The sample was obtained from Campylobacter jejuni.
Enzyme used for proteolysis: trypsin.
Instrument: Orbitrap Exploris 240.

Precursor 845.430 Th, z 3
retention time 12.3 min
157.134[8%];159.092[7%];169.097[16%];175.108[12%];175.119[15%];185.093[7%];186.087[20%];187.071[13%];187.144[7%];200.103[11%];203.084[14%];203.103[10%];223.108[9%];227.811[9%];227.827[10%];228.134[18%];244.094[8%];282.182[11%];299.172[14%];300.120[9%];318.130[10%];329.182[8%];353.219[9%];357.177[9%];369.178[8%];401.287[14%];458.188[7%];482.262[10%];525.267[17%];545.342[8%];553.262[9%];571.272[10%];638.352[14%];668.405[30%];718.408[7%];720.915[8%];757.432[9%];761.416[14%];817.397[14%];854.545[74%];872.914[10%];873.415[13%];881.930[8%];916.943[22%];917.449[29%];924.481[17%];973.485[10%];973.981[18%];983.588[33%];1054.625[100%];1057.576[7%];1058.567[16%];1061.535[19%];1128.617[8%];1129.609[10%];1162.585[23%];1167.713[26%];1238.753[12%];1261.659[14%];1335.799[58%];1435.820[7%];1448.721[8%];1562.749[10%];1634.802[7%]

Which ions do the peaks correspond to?
* 175.108 = a2
* 175.119 = y1
* 185.093 = b2-H2O
* 203.103 = b2
* 300.120 = b3-H2O
* 318.130 = b3
* 329.182 = y6-NH3^2+
* 401.287 = y3
* 458.188 = b5-H2O
* 571.272 = b6-H2O
* 761.416 = y7
* 817.397 = y15^2+
* 924.481 = y8
* 1061.535 = y9
* 1162.585 = y10
* 1261.659 = y11
* 1562.749 = y14

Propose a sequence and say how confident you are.
TTDASLIAKADADVTHYSTGDLLR, 99%

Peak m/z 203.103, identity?
The peak at m/z 203.103 is b2: the first 2 residues (TT), charge 1+.